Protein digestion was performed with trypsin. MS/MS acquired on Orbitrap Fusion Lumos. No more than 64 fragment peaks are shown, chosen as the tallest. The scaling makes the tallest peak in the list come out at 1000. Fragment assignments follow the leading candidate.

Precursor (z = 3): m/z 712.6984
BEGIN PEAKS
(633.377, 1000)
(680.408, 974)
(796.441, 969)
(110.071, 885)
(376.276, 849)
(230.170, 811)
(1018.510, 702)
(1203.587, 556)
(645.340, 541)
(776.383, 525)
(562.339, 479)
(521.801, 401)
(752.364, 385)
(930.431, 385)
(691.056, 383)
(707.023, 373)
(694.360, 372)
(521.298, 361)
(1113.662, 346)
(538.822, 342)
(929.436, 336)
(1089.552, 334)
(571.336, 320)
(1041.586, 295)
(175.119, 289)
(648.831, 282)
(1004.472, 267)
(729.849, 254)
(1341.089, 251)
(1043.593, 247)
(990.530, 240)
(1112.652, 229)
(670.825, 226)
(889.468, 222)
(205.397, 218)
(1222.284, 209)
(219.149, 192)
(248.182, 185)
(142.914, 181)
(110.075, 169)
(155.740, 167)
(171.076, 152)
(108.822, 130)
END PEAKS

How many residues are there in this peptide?
Number of residues: 15.

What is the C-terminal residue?
K, lysine.

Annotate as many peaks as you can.
376.276 = y1, 562.339 = y3, 633.377 = y4, 796.441 = y5, 645.340 = b4, 776.383 = b5, 889.468 = b6, 1018.510 = b7, 1089.552 = b8, 1203.587 = b9, 670.825 = b10²⁺, 752.364 = b11²⁺, 707.023 = precursor-NH3³⁺, 110.071 = imm(H), 230.170 = cleaved tag

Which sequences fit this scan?
* (tmt)-TGQEMIEANHYAADK(tmt) (prob. 99%)

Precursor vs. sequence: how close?
Compared with the calculated m/z (712.6980), the error amounts to +0.5 ppm.

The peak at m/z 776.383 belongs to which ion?
For m/z 776.383, the assignment is b5: the first 5 residues (TGQEM), charge 1+.

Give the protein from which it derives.
Spectrin alpha, erythrocytic 1 (SPTA1, A0ABI7X200), residues 634 to 648.

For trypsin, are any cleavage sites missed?
No missed sites.